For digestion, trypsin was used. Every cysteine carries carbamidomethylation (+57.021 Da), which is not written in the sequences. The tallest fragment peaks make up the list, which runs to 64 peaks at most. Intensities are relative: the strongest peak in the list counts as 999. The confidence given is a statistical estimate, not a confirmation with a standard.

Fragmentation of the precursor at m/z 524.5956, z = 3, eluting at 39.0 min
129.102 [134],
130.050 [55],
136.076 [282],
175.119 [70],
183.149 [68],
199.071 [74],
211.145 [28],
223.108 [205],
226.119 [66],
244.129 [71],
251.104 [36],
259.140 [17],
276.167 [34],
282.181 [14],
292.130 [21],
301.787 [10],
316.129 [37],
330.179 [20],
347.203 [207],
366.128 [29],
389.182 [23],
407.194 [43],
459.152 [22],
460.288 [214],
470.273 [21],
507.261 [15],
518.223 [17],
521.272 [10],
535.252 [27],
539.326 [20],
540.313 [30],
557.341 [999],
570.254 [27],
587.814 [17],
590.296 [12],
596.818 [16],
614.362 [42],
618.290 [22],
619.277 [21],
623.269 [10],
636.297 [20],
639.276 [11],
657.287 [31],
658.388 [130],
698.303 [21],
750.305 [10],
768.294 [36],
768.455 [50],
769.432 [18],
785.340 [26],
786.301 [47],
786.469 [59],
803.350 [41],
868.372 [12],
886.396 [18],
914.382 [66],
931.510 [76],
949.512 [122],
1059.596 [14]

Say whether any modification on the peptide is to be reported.
Yes - acetylation on the N-terminus.

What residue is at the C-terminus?
Arginine, written R.

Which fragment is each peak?
557.341 -> y5 | 136.076 -> immonium Y | 460.288 -> y4 | 347.203 -> y3 | 223.108 -> SY-CO internal | 658.388 -> y6 | 949.512 -> y8 | 199.071 -> b2-H2O | 244.129 -> DK internal | 175.119 -> y1 | 183.149 -> PL-CO internal | 914.382 -> b7 | 130.050 -> b1 | 407.194 -> YDK internal | 251.104 -> SY internal | 276.167 -> y2 | 540.313 -> y5-NH3 | 366.128 -> SYD internal | 211.145 -> PL internal | 535.252 -> DKYQ internal | 570.254 -> YDKY internal | 292.130 -> YQ internal | 330.179 -> y3-NH3 | 539.326 -> y5-H2O | 886.396 -> a7 | 587.814 -> y10-H2O(2+) | 259.140 -> y2-NH3 | 596.818 -> y10(2+) | 1059.596 -> y9-H2O | 282.181 -> PLA internal | 521.272 -> KYQT internal | 623.269 -> b5

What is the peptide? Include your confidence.
[Acetyl]-SSYDKYQTPLATR
Posterior probability: 0.99

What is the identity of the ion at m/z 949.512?
The peak at m/z 949.512 is the ion y8, which here means the last 8 residues (YQTPLATR), charge 1+.

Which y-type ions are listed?
y1, y2, y3, y4, y5, y6, y8 and y10.